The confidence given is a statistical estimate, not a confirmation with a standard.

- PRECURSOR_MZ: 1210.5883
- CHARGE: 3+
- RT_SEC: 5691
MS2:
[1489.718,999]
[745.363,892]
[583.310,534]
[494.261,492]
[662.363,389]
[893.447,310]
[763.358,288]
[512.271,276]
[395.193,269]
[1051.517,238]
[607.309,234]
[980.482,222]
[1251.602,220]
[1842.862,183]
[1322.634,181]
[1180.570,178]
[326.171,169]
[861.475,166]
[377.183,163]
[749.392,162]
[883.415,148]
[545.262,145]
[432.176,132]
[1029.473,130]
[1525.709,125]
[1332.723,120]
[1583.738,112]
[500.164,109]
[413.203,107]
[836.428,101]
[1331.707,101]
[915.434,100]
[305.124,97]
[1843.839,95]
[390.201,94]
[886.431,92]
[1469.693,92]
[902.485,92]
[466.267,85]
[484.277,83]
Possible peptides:
* [-17.0265]-QITSVAFGGPNLDELYVTSANFAAEASGSSPGSVFR | 0.90
Modified residues: cyclisation to pyroglutamate on the N-terminus; Formula: C161H241N41O55; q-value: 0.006; Organism: Psylliodes chrysocephalus; Neutral mass: 3628.743 Da; Residues whose order the peaks leave open: Q1-T3, F7-V17, T18-A20, P31-R36
Interpreted peaks:
ion	m/z
b3+	326.171
b4-H2O+	395.193
b4+	413.203
a5+	484.277
b5-H2O+	494.261
b5+	512.271
b6+	583.310
y6+	662.363
y7+	749.392
y8+	836.428
y9+	893.447
y10+	980.482
y11+	1051.517
y12+	1180.570
y13+	1251.602
y14+	1322.634
y15+	1469.693
y16+	1583.738
y19+	1842.862

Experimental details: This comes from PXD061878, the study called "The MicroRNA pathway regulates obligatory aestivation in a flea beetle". Organism(s): Psylliodes chrysocephalus. Experimental condition: material: whole body, adult females (pool of 4). Digestion protease: trypsin. How were the spectra acquired? On Q Exactive, using HCD.